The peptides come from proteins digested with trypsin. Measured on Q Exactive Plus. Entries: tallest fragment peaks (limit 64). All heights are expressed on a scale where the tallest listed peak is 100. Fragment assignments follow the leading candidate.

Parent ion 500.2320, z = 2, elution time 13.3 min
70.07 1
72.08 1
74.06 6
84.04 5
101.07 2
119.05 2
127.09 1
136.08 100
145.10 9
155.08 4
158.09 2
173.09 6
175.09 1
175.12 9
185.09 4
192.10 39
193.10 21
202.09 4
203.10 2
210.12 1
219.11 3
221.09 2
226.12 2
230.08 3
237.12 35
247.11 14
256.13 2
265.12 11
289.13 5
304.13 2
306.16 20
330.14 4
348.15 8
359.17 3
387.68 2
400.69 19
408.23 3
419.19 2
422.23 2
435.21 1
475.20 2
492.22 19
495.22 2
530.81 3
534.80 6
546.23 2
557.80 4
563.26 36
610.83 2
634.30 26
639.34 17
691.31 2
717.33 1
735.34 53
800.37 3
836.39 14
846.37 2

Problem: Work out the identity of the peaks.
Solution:
ion	m/z
y1 +R	175.12
y2 +M	306.16
y4 +GE	492.22
y5 +A	563.26
y6 +A	634.30
y7 +T	735.34
y8 +T	836.39
b2 +YT	265.12
y1-NH3	158.09
y2-NH3	289.13
y4-NH3	475.20
y5-NH3	546.23
y7-H2O	717.33
y7-H2O++	359.17
b2-H2O	247.11
b3-H2O	348.15
b4-H2O	419.19
a2	237.12
internal TA-CO	145.10
internal TA-H2O	155.08
internal TA	173.09
internal TT-H2O	185.09
internal TT	203.10
Imm-T	74.06
Imm-E-H2O	84.04
Imm-Y	136.08

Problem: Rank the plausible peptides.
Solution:
  YTTAAGEMR	99%

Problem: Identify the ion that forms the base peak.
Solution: Ion Imm-Y is the peak at m/z 136.08: the immonium ion of tyrosine.